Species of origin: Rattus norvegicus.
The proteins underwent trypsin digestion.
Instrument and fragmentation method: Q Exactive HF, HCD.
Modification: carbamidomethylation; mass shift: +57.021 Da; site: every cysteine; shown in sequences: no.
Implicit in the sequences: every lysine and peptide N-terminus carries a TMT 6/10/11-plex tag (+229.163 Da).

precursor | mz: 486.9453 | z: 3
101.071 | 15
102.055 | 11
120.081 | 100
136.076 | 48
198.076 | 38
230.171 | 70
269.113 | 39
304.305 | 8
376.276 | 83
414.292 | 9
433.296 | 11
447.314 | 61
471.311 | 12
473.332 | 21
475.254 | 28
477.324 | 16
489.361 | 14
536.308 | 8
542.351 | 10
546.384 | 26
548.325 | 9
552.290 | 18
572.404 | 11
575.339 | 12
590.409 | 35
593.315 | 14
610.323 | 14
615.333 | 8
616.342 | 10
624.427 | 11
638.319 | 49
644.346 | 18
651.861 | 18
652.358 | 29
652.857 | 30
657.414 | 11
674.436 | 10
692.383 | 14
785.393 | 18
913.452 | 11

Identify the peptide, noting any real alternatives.
MNYFQVAK
Probability: 99%

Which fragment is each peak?
101.071 (imm Q), 120.081 (imm F), 136.076 (imm Y), 230.171 (whole tag), 376.276 (y(1)), 447.314 (y(2)), 475.254 (b(2)), 546.384 (y(3)), 610.323 (a(3)), 638.319 (b(3)), 657.414 (y(4)-NH3), 674.436 (y(4)), 785.393 (b(4)), 913.452 (b(5))

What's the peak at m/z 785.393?
The ion observed at m/z 785.393 is b(4). It represents the first 4 residues (MNYF), charge 1+.

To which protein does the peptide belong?
Ubiquitin carboxyl-terminal hydrolase 7 (Usp7, Q4VSI4), residues 818 to 825.

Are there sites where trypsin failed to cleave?
None were missed.